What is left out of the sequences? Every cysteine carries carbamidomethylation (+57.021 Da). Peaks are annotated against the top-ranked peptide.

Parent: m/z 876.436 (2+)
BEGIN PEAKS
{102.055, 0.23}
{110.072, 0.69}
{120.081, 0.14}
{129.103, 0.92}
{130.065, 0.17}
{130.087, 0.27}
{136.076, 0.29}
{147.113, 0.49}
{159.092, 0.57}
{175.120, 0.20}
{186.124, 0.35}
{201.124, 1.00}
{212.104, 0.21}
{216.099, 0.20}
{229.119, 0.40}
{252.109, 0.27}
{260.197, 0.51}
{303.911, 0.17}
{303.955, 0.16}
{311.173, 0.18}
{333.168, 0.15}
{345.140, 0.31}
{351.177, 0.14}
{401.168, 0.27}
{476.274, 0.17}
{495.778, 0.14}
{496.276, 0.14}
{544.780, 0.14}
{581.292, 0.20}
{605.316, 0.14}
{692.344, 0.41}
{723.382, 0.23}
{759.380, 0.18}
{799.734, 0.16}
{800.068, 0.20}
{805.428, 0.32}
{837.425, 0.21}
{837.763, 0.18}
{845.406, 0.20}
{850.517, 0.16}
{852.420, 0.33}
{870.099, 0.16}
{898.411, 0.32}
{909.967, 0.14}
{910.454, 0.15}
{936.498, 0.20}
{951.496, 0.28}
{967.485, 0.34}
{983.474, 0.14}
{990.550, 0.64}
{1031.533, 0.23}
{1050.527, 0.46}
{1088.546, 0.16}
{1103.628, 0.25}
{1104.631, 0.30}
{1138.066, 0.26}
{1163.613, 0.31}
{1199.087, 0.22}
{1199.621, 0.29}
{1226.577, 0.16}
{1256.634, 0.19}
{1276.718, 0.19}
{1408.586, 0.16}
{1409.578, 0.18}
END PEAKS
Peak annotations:
175.120	y1
936.498	y8
1050.527	y9
1163.613	y10
1276.718	y11
216.099	b2
345.140	b3
102.055	imm. E
120.081	imm. F
Proposed peptides:
* TNEMLLNFNNLSSVR (90%)
Mods: none
Formula: C74H122N22O25S
Intensity explained: 13%
Species: Mus musculus
Neutral mass: 1750.857 Da

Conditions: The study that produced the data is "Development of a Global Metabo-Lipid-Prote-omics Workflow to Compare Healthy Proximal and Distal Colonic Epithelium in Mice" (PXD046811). The sample was obtained from Mus musculus. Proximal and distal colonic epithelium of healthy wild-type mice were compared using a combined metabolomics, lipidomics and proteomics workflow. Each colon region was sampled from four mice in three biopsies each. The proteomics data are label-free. The sample: genotype: wild type; health: healthy. The protease used was trypsin. The instrument in this experiment was Q Exactive HF-X; ions were fragmented by HCD.